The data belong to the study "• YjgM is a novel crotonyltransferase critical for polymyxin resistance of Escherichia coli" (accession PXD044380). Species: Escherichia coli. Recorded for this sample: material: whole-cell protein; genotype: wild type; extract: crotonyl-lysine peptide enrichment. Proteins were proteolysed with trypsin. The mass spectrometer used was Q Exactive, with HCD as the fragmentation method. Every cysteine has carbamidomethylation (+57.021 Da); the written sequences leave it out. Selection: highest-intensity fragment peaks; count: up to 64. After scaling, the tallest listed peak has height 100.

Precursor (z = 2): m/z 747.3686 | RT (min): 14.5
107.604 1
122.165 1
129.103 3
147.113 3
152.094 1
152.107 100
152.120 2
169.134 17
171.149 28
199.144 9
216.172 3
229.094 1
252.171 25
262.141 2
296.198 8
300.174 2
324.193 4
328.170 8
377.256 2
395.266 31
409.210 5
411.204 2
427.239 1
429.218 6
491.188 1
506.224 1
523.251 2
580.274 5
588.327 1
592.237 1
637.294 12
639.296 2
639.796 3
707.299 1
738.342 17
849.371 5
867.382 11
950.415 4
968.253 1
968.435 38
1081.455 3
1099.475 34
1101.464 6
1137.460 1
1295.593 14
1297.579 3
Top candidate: VVK(cr)MTETGGNFDK
How sure: 99%
Molecular formula: C65H104N16O22S
Calculated mass: 1492.7232 Da
Error: -0.4 ppm
Intensity explained: 60%
Bonds covered: 11 of 12
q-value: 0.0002
Protein match: 3-hydroxydecanoyl-[acyl-carrier-protein] dehydratase (fabA, P0A6Q4)
Organism: Escherichia coli
Observed mass: 1492.723 Da
Order not shown by the fragments: none
Fragment ions: [(129.103, "y1-H2O"), (147.113, "y1"), (171.149, "a2"), (199.144, "b2"), (229.094, "internal GGN"), (262.141, "y2"), (296.198, "internal VK(cr)"), (300.174, "internal K(cr)M-CO"), (328.170, "internal K(cr)M"), (377.256, "b3-H2O"), (395.266, "b3"), (409.210, "y3"), (411.204, "internal K(cr)MT-H2O"), (427.239, "internal VK(cr)M"), (429.218, "internal K(cr)MT"), (506.224, "y4-NH3"), (523.251, "y4"), (580.274, "y5"), (637.294, "y6"), (639.296, "y11-H2O²⁺"), (639.796, "y11-H2O²⁺ iso1"), (738.342, "y7"), (849.371, "y8-H2O"), (867.382, "y8"), (950.415, "y9-H2O"), (968.435, "y9"), (1081.455, "y10-H2O"), (1099.475, "y10"), (1295.593, "y11")]